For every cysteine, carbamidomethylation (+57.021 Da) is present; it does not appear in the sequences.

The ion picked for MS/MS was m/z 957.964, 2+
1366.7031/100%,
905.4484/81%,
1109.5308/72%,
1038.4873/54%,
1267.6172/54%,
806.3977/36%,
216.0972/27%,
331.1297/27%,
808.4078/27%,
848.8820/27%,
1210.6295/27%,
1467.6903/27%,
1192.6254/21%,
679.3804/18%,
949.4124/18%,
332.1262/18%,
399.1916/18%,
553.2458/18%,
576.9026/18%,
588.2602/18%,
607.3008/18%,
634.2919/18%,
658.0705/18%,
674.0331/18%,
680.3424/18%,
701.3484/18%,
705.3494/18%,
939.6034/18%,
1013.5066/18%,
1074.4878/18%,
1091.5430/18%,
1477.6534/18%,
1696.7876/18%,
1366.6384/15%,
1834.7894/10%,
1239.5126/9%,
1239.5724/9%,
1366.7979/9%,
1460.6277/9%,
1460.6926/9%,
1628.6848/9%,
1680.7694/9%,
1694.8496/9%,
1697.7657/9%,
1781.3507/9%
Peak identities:
216.0972: int. TN
705.3494: y7
806.3977: y8
808.4078: b7
905.4484: b17^2+
1038.4873: b9
1091.5430: b10-H2O
1109.5308: b10
1267.6172: b12
1366.7031: b13
1696.7876: b16
Leading candidate: AICIVHNETATGVTNDIS
Assignment confidence: 0.85
PTMs: only the fixed ones | Molecular formula: C79H131N23O30S | Theoretical neutral mass: 1913.9153 Da | Cleavages seen: 8 of 17 | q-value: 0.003 | Measured neutral mass: 1913.913 Da | Specificity: one end was not made by the enzyme

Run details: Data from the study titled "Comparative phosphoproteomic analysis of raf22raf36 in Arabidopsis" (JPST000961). Sample source (organism): Arabidopsis thaliana. The enzyme used for digestion was trypsin. Instrument = TripleTOF 5600.